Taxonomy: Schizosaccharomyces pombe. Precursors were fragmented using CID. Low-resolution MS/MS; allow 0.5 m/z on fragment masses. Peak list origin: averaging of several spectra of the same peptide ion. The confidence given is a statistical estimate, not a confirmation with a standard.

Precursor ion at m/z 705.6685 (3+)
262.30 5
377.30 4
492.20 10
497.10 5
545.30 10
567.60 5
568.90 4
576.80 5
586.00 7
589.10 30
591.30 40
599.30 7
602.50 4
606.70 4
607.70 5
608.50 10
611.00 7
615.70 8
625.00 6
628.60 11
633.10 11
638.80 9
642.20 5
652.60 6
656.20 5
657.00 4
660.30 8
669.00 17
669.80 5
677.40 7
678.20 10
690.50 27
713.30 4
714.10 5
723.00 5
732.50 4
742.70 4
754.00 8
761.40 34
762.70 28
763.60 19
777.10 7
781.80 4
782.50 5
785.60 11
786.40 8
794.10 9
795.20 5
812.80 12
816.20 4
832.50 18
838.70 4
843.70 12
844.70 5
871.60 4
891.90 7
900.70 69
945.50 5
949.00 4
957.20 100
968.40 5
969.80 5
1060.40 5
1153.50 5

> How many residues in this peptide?
Residue count: 19.

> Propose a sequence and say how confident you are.
TTINDEMLHDLAAVVDDDK
Match confidence: 99%

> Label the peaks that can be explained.
mz,ion
262.30,y2
377.30,y3
492.20,y4
591.30,y5
690.50,y6
761.40,y7
832.50,y8
945.50,y9
599.30,y11(2+)
843.70,y15(2+)
900.70,y16(2+)
957.20,y17(2+)
545.30,b5
586.00,b10(2+)
678.20,b12(2+)
762.70,b14(2+)
812.80,b15(2+)
1153.50,b10-17
669.00,b12-18(2+)
754.00,b14-18(2+)